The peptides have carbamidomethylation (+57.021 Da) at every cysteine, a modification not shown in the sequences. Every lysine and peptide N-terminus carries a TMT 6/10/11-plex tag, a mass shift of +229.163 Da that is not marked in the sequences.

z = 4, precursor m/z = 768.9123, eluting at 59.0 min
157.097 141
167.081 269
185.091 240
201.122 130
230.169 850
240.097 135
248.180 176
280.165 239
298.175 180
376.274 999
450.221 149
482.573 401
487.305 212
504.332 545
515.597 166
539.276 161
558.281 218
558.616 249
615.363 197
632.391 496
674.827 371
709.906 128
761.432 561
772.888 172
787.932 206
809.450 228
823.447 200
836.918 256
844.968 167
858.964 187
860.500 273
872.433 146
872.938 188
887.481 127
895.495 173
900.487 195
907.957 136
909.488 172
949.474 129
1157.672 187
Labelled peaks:
- y1, 376.274
- y2, 504.332
- y3, 632.391
- y4, 761.432
- y5, 860.500
- y8, 1157.672
- b9(2+), 674.827
- b9(3+), 450.221
- b10(3+), 482.573
- b11(2+), 772.888
- b11(3+), 515.597
- b12(3+), 539.276
- b13(2+), 836.918
- b13(3+), 558.281
- b14(2+), 872.433
- b15(2+), 907.957
- y3-NH3, 615.363
- b13-H3PO4(2+), 787.932
- b14-H3PO4(2+), 823.447
- b15-H3PO4(2+), 858.964
- b16-H3PO4(2+), 909.488
- b16-H2O(2+), 949.474
- int. PS-CO, 157.097
- int. PS-H2O, 167.081
- int. PS, 185.091
- int. SL, 201.122
- int. PSL-H2O, 280.165
- int. PSL, 298.175
- tag ion, 230.169
- b13(3+) iso1, 558.616
- b14(2+) iso1, 872.938
Rank 1: RNS(ph)VERPAEPVAGAATPSLVEQQK
Reliability: 99%
Modifications: phosphorylation on S3 | Formula: C123[13C]8H221N36[15N]2O44P | Error: +1.0 ppm | Matched intensity: 85% | Backbone bonds with an ion: 13 of 23 | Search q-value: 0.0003 | Source protein: Death-inducer obliterator 1 (DIDO1, Q9BTC0) | Residues: 1454-1477

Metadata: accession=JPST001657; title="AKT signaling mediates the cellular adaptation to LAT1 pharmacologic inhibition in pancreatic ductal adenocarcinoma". The sample comes from Homo sapiens. Protein digestion was performed with trypsin. The instrument in this experiment was Q Exactive.